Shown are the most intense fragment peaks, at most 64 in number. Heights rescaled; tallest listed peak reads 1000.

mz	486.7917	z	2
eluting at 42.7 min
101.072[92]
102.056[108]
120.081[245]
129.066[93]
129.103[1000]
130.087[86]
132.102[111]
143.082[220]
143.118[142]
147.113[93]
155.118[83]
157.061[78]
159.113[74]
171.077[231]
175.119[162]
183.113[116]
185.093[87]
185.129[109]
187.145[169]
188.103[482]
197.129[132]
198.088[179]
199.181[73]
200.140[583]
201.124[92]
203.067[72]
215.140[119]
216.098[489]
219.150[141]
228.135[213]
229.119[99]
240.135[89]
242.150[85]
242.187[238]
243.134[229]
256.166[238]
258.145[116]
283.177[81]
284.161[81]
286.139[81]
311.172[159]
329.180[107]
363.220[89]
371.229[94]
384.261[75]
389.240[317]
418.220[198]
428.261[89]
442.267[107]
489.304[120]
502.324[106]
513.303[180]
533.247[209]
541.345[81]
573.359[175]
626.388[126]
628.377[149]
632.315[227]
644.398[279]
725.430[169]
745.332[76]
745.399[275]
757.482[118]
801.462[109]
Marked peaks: 216.10 (b2) | 188.10 (a2) | 389.24 (y3) | 644.40 (y6) | 256.17 (internal LAA) | 243.13 (y2-H2O) | 198.09 (b2-H2O) | 573.36 (y5) | 311.17 (b3-H2O) | 626.39 (y6-H2O) | 757.48 (y7) | 132.10 (y1) | 102.06 (immonium E) | 329.18 (b3) | 442.27 (internal ALKE) | 502.32 (y4) | 371.23 (y3-H2O) | 384.26 (internal AALK)
Match: NTLAALKEI, 99%
Formula: C43H77N11O14
Mass error: +3.8 ppm
Share of listed intensity explained: 32%
Cleavages seen: 6 of 8
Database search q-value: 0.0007
Protein match: Sorting nexin (LOC116301225, A0A6P8IHR3)
Location: 394-402
Measured neutral mass: 971.569 Da

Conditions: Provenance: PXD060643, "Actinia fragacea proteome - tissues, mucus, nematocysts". Sample: Actinia fragacea. Conditions of this sample: extract: SDT buffer protein extract, trypsin digest. Cleavage enzyme: trypsin. Fragmentation: HCD; instrument: Q Exactive HF.